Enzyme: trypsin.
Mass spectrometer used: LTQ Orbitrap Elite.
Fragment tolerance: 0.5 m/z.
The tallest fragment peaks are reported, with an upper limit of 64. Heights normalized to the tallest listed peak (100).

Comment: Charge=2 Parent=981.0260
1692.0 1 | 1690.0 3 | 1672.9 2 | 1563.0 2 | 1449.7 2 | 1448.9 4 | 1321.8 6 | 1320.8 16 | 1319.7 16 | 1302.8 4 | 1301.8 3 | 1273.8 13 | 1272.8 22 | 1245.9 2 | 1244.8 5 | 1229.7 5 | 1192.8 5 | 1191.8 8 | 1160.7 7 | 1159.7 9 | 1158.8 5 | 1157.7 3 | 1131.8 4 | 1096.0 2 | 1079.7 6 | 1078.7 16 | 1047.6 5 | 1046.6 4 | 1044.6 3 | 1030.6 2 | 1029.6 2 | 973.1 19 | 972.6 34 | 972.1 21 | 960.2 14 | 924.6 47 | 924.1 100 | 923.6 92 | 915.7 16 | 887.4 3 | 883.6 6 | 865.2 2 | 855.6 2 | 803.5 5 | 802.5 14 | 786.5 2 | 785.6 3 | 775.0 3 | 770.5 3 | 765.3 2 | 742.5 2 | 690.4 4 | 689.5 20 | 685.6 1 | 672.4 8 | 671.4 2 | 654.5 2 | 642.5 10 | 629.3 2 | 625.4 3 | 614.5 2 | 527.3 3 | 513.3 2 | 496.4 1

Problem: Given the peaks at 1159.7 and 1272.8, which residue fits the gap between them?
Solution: Difference 113.1, in line with leucine or isoleucine (L/I) (residue mass 113.1).

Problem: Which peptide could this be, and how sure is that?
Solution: DRQLEQLYILPTSQTR, 0.99

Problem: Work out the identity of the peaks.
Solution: 923.6: y15(2+), 1272.8: b10, 972.1: precursor-H2O(2+), 689.5: y6, 1078.7: y9, 1319.7: y11, 915.7: y8, 1320.8: y11+i, 802.5: y7, 1273.8: b10+i, 642.5: b5, 1159.7: b9, 1191.8: y10, 672.4: y6-NH3, 1160.7: b9+i, 1079.7: y9+i, 883.6: b7, 803.5: y7+i, 1192.8: y10+i, 1244.8: a10, 1046.6: b8, 1131.8: a9, 690.4: y6+i, 1302.8: y11-NH3, 1448.9: y12, 1301.8: y11-H2O, 1690.0: y14, 770.5: b6, 785.6: y7-NH3, 625.4: b5-NH3, 513.3: b4, 855.6: a7, 1449.7: y12+i

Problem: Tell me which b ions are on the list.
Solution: b4, b5, b6, b7, b8, b9 and b10.

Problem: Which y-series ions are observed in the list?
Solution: y6, y7, y8, y9, y10, y11, y12, y14 and y15.

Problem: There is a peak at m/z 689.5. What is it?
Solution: At m/z 689.5: y6, corresponding to the last 6 residues (PTSQTR), charge 1+.

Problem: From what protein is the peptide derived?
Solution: Septum site-determining protein MinD (BAE27_15065, A0A1E7YJ21), residues 77 to 92.